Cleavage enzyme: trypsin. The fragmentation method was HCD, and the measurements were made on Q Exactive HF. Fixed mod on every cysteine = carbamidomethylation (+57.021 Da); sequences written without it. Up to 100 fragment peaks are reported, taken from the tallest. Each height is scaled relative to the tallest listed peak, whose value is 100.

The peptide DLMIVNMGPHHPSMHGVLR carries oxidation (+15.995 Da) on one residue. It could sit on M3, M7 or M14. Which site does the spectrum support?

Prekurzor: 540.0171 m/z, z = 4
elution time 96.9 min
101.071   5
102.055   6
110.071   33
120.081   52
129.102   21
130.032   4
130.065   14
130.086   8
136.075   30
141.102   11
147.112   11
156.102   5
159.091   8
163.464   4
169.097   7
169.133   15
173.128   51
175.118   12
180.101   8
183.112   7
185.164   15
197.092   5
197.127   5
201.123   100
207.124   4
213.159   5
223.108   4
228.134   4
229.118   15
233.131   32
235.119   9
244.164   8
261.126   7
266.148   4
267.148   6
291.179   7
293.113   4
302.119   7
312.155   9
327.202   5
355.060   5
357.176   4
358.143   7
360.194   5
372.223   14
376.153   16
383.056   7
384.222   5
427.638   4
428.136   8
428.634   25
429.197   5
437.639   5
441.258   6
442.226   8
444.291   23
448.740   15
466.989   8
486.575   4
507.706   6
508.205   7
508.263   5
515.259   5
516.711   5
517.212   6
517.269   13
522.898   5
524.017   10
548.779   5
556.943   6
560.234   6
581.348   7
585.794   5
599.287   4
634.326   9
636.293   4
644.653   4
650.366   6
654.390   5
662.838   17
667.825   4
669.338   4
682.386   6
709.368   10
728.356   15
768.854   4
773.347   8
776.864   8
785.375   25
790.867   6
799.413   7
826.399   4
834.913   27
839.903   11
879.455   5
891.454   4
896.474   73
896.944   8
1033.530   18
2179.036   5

With the modification at M3, the peptide reads DLM[Oxidation]IVNMGPHHPSMHGVLR. The ion evidence from b3+ at 376.153, y14++ at 785.375 and y15++ at 834.913 matches a modified M3 and not a modification on M7. ion(s): y14++ at 785.375, y15++ at 834.913 and y8+ at 896.474 | fits: M3 | does not fit: M14.

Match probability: 99%
Matched peaks: 201.12 -> a2+ | 896.47 -> y8+ | 110.07 -> Imm-H | 233.13 -> internal LM[Oxidation]-CO | 834.91 -> y15++ | 785.38 -> y14++ | 444.29 -> y4+ | 1033.53 -> y9+ | 662.84 -> y12++ | 376.15 -> b3+ | 185.16 -> internal IV-CO | 728.36 -> y13++ | 448.74 -> y8++ | 229.12 -> b2+ | 517.27 -> y9++ | 175.12 -> y1+ | 524.02 -> p-CH4SO++++ | 634.33 -> y11++ | 235.12 -> internal PH | 312.16 -> b3-CH4SO+ | 442.23 -> y12+++ | 776.86 -> y14-NH3++ | 291.18 -> y5++ | 261.13 -> internal LM[Oxidation] | 799.41 -> y7+ | 358.14 -> b3-H2O+ | 581.35 -> y5+ | 556.94 -> y15+++ | 267.15 -> y7+++ | 508.26 -> y9-H2O++ | 213.16 -> internal IV | 585.79 -> y10++ | 360.19 -> internal M[Oxidation]IV | 879.46 -> y8-NH3+ | 429.20 -> internal GPHH | 327.20 -> internal IVN | 891.45 -> y16++ | 826.40 -> y15-NH3++ | 207.12 -> internal PH-CO